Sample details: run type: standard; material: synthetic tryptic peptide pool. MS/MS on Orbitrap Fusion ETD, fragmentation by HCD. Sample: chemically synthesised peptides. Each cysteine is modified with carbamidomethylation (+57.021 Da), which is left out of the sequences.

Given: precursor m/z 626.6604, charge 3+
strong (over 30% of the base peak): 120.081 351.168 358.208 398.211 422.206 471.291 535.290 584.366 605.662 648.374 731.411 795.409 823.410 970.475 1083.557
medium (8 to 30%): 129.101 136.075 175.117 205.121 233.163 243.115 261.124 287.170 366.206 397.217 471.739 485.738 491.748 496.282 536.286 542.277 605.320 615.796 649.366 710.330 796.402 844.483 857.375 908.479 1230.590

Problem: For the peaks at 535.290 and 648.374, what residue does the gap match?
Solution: The spacing of 113.084 matches leucine or isoleucine (L/I), whose residue mass is 113.084.

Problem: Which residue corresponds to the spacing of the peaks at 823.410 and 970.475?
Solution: The spacing of 147.065 matches phenylalanine (F), whose residue mass is 147.068.

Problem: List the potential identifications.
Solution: LGTHWDIFLM(+15.99)IIAGM(+15.99)K, probability 0.99

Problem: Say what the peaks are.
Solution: 120.08: Imm-F | 129.10: y(1)-H2O | 261.12: int(LM(+15.99)) | 287.17: y(3)-CH4SO | 351.17: y(3) | 358.21: y(4)-CH4SO | 366.21: y(7)-CH4SO^2 | 398.21: y(7)^2 | 422.21: y(4) | 471.29: y(5)-CH4SO | 485.74: b(8)^2 | 535.29: y(5) | 536.29: y(5)+i | 542.28: b(9)^2 | 584.37: y(6)-CH4SO | 605.32: parent-CH4SO^3 | 605.66: parent-CH4SO^3+i | 615.80: b(10)^2 | 648.37: y(6) | 710.33: b(6) | 731.41: y(7)-CH4SO | 795.41: y(7) | 796.40: y(7)+i | 823.41: b(7) | 844.48: y(8)-CH4SO | 908.48: y(8) | 970.48: b(8) | 1083.56: b(9) | 1230.59: b(10)

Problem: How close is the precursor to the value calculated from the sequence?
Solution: The calculated m/z equals 626.6599; accordingly, the error equals +0.8 ppm.